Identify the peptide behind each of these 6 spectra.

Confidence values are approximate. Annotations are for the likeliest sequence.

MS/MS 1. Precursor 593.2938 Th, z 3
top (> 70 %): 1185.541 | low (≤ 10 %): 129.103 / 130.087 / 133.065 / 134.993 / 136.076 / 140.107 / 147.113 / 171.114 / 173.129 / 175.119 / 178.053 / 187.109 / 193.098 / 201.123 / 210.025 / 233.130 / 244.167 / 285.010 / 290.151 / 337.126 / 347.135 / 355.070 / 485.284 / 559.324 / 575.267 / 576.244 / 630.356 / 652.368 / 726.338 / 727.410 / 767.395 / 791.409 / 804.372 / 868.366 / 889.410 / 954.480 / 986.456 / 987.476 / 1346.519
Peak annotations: 136.076 = Imm-Y; 129.103 = y1-H2O; 767.395 = y7; 987.476 = y9; 147.113 = y1; 652.368 = y6; 130.087 = y1-NH3
Candidates: {"TKIEDGFGYDTFGTVK": "90%"}
Mods: none
Monoisotopic mass: 1776.8570 Da
Protein: Ribosome biogenesis protein ERB1 (ERB1, Q04660)
Protein positions: 528-543
Stretches of unproven order: T1-F7, G8-Y9, T11-V15

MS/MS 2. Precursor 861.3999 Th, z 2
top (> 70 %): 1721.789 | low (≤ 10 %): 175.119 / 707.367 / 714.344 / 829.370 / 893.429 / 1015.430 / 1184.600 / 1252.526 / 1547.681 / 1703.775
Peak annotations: 1721.789 = prec; 175.119 = y1; 829.370 = b7; 1015.430 = b9; 707.367 = y6; 893.429 = y8; 1547.681 = b14; 1252.526 = y11; 714.344 = b6
Candidates: {"ALERDEDADSTTKDR": "90%"}
Mods: none
Monoisotopic mass: 1720.7864 Da
Protein: Heat shock protein 104 (HSP104, P31539)
Protein positions: 430-444
Stretches of unproven order: A1-R4, D5-E6, A8-D9, S10-D14

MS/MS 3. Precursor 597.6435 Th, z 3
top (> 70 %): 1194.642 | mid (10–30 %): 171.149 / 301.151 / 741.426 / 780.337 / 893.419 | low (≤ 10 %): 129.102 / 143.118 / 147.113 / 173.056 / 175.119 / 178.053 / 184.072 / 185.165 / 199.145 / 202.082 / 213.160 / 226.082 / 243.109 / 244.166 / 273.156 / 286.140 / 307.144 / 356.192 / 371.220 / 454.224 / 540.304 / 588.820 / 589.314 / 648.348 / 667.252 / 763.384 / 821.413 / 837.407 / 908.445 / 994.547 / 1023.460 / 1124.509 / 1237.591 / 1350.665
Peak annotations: 171.149 = a2; 129.102 = y1-H2O; 763.384 = y7; 1237.591 = y11; 648.348 = y6; 1124.509 = y10; 1023.460 = y9; 147.113 = y1; 199.145 = b2; 1350.665 = y12
Candidates: {"VVNQLLTEMDGMNAKK": "99%"}
Mods: none
Monoisotopic mass: 1789.9066 Da
Protein: Cell division control protein 48 (CDC48, P25694)
Protein positions: 610-625
Stretches of unproven order: N3-Q4, E8-M9, G11-K15

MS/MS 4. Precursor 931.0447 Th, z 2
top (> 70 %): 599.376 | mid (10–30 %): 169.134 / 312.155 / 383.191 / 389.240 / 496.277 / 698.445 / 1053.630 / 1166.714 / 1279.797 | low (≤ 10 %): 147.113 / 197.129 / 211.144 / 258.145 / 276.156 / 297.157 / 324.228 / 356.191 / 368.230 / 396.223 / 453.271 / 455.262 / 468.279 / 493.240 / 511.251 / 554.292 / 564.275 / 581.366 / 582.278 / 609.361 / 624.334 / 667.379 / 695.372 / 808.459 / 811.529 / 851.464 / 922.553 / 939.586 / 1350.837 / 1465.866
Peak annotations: 599.376 = y5; 312.155 = int(PVD); 1053.630 = y9; 1166.714 = y10; 383.191 = int(APVD); 698.445 = y6; 496.277 = int(PVDAL); 389.240 = y3; 169.134 = int(PV-CO); 1279.797 = y11; 695.372 = b8; 453.271 = int(PLLE); 1465.866 = y13; 356.191 = int(INQ); 811.529 = y7; 276.156 = y2; 609.361 = int(PVDALI); 1350.837 = y12; 197.129 = int(PV); 493.240 = b6-H2O; 258.145 = y2-H2O; 939.586 = y8; 211.144 = int(PL); 324.228 = int(PLL); 455.262 = int(NQIV); 581.366 = y5-H2O; 297.157 = b4; 511.251 = b6; 667.379 = a8; 922.553 = y8-NH3; 368.230 = a5; 564.275 = b7-H2O; 396.223 = b5; 808.459 = b9; 147.113 = y1
Candidates: {"AGAPVDALINQIVPLLEK": "99%"}
Mods: none
Monoisotopic mass: 1860.0720 Da
Protein: 6-phosphogluconate dehydrogenase, decarboxylating 1 (GND1, P38720)
Protein positions: 76-93
Stretches of unproven order: A1-P4, P14-L15

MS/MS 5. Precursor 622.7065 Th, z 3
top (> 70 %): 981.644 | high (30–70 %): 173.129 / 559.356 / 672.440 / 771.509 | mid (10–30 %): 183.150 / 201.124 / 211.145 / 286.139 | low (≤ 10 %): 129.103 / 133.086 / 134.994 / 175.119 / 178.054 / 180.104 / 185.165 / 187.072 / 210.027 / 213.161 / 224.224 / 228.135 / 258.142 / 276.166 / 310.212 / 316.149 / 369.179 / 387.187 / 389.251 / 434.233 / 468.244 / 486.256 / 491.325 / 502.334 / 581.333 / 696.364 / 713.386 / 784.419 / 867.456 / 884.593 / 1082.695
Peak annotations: 981.644 = y9; 559.356 = y5; 173.129 = a2; 771.509 = y7; 672.440 = y6; 201.124 = b2; 183.150 = int(PI-CO); 211.145 = int(PI); 286.139 = int(VDA); 884.593 = y8; 316.149 = b3; 310.212 = int(PIV); 175.119 = y1; 387.187 = b4; 784.419 = b8; 502.334 = y4; 468.244 = b5-H2O; 389.251 = y3; 187.072 = int(DA); 486.256 = b5; 276.166 = y2; 491.325 = y9++; 369.179 = b4-H2O; 867.456 = b9-H2O; 581.333 = b6-H2O; 185.165 = int(VL-CO); 1082.695 = y10; 228.135 = int(LN); 213.161 = int(VL); 713.386 = b7
Candidates: {"TVDAVLNATPIVLGLITR": "99%"}
Mods: none
Monoisotopic mass: 1865.0986 Da
Protein: Phosphatidylinositol-3-phosphatase SAC1 (SAC1, P32368)
Protein positions: 189-206
Stretches of unproven order: T1-V2, L6-N7

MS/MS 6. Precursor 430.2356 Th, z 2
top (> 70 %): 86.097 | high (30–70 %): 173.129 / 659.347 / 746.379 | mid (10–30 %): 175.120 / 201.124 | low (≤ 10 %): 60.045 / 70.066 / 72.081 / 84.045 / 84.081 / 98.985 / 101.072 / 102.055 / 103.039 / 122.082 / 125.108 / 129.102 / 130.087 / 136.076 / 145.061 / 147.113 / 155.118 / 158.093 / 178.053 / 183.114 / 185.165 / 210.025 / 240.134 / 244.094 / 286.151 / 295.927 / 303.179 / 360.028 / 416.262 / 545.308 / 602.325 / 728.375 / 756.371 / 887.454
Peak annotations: 86.097 = Imm-L/I; 659.347 = y6; 746.379 = y7; 173.129 = a2; 201.124 = b2; 175.120 = y1; 416.262 = y3; 602.325 = y5; 303.179 = y2; 286.151 = y2-NH3; 240.134 = b3-H2O; 244.094 = int(GGE); 545.308 = y4; 60.045 = Imm-S; 101.072 = Imm-Q; 728.375 = y7-H2O; 84.045 = Imm-E-H2O; 145.061 = int(SG); 102.055 = Imm-E; 183.114 = b2-H2O; 158.093 = y1-NH3
Candidates: {"LSGGELQR": "99%"}
Mods: none
Monoisotopic mass: 858.4559 Da
Stretches of unproven order: none

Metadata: Organisms in this study: Chlamydomonas reinhardtii and Saccharomyces cerevisiae. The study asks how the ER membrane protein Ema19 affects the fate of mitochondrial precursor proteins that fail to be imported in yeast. The proteins had been digested by trypsin. Instrument of acquisition: Q Exactive HF. Where isotope peaks gave a fragment's charge, it was converted to its singly charged m/z.